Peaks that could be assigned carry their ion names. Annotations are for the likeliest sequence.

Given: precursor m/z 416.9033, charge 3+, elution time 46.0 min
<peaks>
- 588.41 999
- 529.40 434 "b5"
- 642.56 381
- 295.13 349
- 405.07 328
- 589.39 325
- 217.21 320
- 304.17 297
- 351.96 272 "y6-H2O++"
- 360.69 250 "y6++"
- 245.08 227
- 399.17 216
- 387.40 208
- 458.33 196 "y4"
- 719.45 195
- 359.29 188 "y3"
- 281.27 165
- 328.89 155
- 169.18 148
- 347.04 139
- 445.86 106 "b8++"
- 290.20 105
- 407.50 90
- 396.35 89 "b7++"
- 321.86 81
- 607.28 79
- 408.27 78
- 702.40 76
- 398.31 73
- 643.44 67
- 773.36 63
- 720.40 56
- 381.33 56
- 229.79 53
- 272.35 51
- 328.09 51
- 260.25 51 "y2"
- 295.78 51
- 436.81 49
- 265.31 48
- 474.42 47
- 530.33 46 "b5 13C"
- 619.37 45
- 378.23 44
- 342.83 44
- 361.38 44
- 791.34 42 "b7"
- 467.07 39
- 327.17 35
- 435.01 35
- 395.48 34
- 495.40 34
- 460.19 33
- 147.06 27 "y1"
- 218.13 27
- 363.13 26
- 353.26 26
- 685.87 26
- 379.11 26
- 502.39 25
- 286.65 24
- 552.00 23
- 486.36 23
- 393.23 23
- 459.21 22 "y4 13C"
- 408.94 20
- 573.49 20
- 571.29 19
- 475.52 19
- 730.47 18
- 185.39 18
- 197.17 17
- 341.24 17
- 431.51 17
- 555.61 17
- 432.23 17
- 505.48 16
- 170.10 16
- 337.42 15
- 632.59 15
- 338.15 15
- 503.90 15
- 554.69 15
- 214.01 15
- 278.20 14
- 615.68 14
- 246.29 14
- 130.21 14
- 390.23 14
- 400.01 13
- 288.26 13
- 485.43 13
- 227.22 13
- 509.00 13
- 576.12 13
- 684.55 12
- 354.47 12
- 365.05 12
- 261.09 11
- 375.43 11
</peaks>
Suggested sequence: ATLENDFVVLK
Probability correct: 0.80
Also possible: none
Neutral mass: 1247.688 Da

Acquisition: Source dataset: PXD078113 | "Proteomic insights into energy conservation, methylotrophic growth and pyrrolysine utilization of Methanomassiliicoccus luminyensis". The sample derives from Methanomassiliicoccus luminyensis B10. Proteins were digested with trypsin. Acquired on LTQ Orbitrap with CID. MS2 resolution: low (0.5 m/z tolerance).